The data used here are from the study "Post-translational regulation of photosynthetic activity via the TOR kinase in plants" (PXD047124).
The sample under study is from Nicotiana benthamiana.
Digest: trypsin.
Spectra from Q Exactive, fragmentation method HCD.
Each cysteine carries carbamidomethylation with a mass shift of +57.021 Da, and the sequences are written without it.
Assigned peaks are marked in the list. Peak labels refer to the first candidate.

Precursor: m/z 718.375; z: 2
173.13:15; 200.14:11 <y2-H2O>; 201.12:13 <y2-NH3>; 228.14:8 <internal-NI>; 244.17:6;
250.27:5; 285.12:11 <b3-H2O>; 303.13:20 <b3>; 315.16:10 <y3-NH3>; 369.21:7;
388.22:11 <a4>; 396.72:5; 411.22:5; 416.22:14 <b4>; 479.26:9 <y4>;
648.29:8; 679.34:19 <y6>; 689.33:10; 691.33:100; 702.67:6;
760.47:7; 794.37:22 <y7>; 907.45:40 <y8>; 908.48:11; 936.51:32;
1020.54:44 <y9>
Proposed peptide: TSNILLDAEFNAK
Confidence: 99%
Mods: none
Backbone bonds with an ion: 6 of 12
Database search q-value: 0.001
Precursor neutral mass: 1434.735 Da